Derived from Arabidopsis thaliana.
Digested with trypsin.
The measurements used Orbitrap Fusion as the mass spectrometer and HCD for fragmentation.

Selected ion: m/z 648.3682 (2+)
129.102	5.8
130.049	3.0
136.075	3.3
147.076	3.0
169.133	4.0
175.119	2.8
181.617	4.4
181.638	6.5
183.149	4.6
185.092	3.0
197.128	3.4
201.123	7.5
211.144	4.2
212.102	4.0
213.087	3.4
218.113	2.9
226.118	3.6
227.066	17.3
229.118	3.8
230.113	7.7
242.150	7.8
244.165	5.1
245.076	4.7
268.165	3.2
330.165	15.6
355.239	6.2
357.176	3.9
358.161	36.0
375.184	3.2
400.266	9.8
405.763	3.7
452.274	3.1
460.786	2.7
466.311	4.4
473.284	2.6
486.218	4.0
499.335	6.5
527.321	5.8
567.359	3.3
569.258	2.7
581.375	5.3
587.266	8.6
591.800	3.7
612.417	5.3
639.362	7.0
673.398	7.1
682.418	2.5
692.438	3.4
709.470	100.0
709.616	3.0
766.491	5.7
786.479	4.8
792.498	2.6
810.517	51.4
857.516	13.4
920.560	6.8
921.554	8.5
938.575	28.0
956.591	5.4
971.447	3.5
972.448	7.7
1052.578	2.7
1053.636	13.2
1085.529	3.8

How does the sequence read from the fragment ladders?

Given a precursor m/z of 648.3682 and a charge of 2+, the neutral mass equals 1294.722 Da.

The y series is read from the C-terminus and starts from water plus a proton (19.018):
y2 244.165: +225.147 = possibly K + P (order not shown)
y3 400.266: +156.101 = R
y4 499.335: +99.069 = V
y5 612.417: +113.082 = L/I
y6 709.470: +97.053 = P
y7 810.517: +101.047 = T
y8 938.575: +128.058 = Q
From the end of the y ladder to the whole peptide (MH+): 357.15 = unidentified residues

b series, read from the N-terminus, beginning at a proton (1.007):
b1 130.049: +129.042 = a gap consistent with E
b2 245.076: +115.027 = D
b3 358.161: +113.085 = L/I
b4 486.218: +128.057 = Q
b5 587.266: +101.048 = T
b(n) 1052.578: +465.312 = unidentified residues
Subtracting water and the last b ion from MH+: 225.14 = possibly K + P (order not shown)

That gives <gap 129.042>DLQTPLVR<gap 225.147>; these steps do not settle the rest. L stands for leucine or isoleucine, which have the same mass.

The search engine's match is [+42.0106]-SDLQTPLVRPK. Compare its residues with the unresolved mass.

[+42.0106]-S weighs 129.043, for the gap of 129.042.
PK weighs 225.148, for the gap of 225.147.
Calculated mass 1294.725 Da; observed 1294.722 Da.

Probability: 0.99
Peak annotations: y6+ 709.470; y7+ 810.517; b3+ 358.161; y8+ 938.575; b2-H2O+ 227.066; a3+ 330.165; y3+ 400.266; b5+ 587.266; y8-NH3+ 921.554; internal LQ 242.150; internal QT 230.113; internal DL-CO 201.123; parent-H2O++ 639.362; y8-H2O+ 920.560; y4+ 499.335; y6++ 355.239; y1-H2O+ 129.102; y5+ 612.417; y2+ 244.165; b2+ 245.076; internal PL-CO 183.149; internal PLVR 466.311; internal PL 211.144; b4+ 486.218; internal QT-H2O 212.102; internal DLQ 357.176; internal DL 229.118; y7++ 405.763; y6-NH3+ 692.438; b1+ 130.049; b9+ 1052.578; b5-H2O+ 569.258; y8-H2O++ 460.786
Probably mixed in: DKPVALSIVQAR (2+, m/z 648.88): y1+ 175.119; y4+ 473.284; y6+ 673.398; y7+ 786.479; y8+ 857.516; y9+ 956.591; y10+ 1053.636